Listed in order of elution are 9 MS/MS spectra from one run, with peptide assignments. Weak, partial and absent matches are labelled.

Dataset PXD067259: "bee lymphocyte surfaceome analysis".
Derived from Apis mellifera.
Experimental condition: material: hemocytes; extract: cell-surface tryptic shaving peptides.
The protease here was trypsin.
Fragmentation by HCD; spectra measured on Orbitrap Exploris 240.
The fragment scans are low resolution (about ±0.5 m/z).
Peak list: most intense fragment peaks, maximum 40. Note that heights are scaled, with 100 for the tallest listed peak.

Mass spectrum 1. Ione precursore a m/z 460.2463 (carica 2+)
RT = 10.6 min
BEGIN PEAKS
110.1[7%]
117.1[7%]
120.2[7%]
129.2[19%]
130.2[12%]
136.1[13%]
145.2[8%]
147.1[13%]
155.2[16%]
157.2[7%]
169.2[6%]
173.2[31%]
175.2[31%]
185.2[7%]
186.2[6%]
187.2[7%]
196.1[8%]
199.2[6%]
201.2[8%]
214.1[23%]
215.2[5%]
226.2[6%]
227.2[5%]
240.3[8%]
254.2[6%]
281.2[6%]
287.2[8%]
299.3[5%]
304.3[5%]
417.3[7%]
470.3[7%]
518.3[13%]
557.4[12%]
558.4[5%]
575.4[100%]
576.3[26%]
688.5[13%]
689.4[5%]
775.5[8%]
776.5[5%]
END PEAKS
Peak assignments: 175.2 is y1, 304.3 is y2, 417.3 is y3, 518.3 is y4, 575.4 is y5, 688.5 is y6, 775.5 is y7, 145.2 is b2, 157.2 is y1-H2O, 287.2 is y2-NH3, 557.4 is y5-H2O, 214.1 is b3-H2O, 117.1 is a2, 576.3 is y5 13C, 689.4 is y6 13C, 776.5 is y7 13C
Peptide call: GSSIGTIER
Assignment confidence: 99%

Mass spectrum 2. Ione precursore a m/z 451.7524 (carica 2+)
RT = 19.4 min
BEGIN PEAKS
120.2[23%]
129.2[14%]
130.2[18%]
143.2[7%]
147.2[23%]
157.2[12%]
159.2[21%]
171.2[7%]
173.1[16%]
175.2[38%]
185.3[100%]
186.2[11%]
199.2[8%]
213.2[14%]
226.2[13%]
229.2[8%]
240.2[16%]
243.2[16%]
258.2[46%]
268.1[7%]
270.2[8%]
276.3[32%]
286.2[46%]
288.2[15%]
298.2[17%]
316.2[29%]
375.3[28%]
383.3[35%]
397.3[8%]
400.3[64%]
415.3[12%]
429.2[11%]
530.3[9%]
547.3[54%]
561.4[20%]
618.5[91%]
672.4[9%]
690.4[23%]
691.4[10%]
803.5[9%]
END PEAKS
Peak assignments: 147.2 is y1, 276.3 is y2, 375.3 is y3, 561.4 is y4, 690.4 is y5, 803.5 is y6, 213.2 is b2, 129.2 is y1-H2O, 130.2 is y1-NH3, 258.2 is y2-H2O, 672.4 is y5-H2O, 185.3 is a2, 159.2 is W immonium, 691.4 is y5 13C
Peptide call: VIEWVEK
Assignment confidence: 99%

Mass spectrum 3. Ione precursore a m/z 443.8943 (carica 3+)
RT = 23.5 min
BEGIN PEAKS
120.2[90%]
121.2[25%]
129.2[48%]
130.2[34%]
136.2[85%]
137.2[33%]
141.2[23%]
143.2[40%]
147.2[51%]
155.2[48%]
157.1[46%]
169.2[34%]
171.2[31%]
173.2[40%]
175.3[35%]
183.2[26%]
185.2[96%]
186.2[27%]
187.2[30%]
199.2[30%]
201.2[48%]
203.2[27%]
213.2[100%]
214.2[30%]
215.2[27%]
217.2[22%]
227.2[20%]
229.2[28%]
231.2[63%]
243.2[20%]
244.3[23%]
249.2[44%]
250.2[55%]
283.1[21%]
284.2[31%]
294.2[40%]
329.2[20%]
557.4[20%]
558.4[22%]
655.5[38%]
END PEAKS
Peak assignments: 147.2 is y1, 294.2 is y2, 185.2 is b2, 284.2 is b3, 129.2 is y1-H2O, 157.1 is a2, 120.2 is F immonium
Peptide call: IAVEEHDIEFK
Assignment confidence: 65%

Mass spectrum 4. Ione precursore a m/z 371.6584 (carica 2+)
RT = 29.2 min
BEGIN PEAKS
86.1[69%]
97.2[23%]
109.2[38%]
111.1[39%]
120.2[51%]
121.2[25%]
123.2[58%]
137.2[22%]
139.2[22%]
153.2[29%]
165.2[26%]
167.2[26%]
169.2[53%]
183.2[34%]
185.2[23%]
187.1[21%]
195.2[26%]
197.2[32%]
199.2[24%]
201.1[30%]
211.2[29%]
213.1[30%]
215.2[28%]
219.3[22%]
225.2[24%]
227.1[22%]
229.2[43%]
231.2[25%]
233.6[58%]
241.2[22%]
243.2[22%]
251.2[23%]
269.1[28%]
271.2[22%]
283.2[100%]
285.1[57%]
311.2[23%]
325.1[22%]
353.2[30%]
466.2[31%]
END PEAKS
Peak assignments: none made
Peptide call: no confident match

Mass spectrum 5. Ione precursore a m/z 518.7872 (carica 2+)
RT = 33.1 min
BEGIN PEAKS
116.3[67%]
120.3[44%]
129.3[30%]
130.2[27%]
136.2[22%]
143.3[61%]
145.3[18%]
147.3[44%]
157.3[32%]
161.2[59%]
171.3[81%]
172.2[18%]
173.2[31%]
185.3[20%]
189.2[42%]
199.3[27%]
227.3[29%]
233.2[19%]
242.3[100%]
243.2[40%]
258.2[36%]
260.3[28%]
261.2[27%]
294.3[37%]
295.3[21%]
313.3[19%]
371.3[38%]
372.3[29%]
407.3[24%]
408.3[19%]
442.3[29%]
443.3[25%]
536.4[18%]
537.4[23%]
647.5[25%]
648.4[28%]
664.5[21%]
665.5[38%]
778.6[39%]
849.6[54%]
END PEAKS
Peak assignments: 147.3 is y1, 260.3 is y2, 665.5 is y5, 171.3 is b2, 258.2 is b3, 648.4 is b6, 242.3 is y2-H2O, 647.5 is y5-H2O, 143.3 is a2, 136.2 is Y immonium
Peptide call: GLSNYLEIK
Assignment confidence: 80%

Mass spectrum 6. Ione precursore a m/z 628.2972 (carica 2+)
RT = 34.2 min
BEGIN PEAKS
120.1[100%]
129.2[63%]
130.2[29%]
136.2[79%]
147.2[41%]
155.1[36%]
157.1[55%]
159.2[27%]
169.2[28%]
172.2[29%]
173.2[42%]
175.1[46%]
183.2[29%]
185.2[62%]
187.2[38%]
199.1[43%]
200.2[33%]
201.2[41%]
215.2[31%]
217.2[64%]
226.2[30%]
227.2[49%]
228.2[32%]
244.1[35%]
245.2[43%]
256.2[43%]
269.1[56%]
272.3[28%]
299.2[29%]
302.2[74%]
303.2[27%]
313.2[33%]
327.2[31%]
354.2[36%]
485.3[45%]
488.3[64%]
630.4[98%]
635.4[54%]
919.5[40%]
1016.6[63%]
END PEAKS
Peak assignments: none made
Peptide call: not identified

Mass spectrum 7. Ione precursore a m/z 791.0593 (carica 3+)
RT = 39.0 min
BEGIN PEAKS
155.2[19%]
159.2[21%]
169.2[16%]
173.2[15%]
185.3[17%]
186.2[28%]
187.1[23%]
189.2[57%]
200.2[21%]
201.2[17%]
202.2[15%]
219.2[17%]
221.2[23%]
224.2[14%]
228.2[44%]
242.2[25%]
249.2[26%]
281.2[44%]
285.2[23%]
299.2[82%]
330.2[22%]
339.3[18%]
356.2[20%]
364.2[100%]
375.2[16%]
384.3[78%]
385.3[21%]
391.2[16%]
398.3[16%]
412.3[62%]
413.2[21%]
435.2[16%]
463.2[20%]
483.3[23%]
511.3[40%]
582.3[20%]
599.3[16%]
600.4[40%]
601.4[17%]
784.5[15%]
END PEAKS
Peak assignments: none made
Peptide call: no reliable match

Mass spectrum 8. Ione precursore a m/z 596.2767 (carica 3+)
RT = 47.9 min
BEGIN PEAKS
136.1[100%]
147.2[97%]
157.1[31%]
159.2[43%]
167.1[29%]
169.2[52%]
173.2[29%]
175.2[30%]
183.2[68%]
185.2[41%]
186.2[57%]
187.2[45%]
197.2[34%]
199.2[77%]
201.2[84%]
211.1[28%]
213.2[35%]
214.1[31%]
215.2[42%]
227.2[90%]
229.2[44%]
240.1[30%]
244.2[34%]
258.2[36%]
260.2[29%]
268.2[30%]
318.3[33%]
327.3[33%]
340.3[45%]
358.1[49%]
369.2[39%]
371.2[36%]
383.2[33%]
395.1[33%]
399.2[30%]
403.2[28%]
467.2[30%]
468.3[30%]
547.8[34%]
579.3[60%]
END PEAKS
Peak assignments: none made
Peptide call: unknown

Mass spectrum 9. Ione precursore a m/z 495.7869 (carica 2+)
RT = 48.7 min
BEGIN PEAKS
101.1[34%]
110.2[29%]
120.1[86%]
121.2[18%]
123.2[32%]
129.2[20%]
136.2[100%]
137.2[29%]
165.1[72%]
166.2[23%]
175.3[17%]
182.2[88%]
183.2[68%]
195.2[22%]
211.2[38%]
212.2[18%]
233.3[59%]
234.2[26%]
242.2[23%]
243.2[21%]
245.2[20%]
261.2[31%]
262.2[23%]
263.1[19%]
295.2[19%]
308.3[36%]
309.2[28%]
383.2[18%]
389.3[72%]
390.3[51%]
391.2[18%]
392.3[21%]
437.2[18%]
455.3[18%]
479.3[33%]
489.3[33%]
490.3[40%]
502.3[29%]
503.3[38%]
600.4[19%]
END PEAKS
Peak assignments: none made
Peptide call: unassigned